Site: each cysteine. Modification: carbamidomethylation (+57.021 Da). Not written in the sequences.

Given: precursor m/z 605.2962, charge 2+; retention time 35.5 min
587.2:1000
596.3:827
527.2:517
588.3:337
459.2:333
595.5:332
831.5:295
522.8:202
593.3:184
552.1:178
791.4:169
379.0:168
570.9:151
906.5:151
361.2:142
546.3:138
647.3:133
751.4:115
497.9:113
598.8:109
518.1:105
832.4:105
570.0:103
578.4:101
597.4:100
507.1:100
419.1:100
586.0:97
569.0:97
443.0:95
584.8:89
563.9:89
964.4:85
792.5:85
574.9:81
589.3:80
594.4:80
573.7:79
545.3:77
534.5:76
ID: GVFDGSTSGGVAR (confidence 0.99)
Calculated monoisotopic mass: 1208.5786 Da
Precursor mass error: -0.6 ppm
Intensity explained: 37%
Neutral mass: 1208.578 Da
Order taken from the database: G1-V2, G5-S6, G9-V11, A12-R13
Explained peaks: b4 (419.1) | y5 (459.2) | y11^2 (527.2) | b6-H2O (545.3) | y6 (546.3) | precursor-H2O^2 (596.3) | y7 (647.3) | b8 (751.4) | y9 (791.4) | y9 iso1 (792.5) | y10 (906.5) | b11 (964.4)

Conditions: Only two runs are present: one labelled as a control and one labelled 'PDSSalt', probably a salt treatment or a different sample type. Digestion: trypsin. Precursors were fragmented using CID. Fragments were measured at unit resolution, so match them within 0.5 m/z.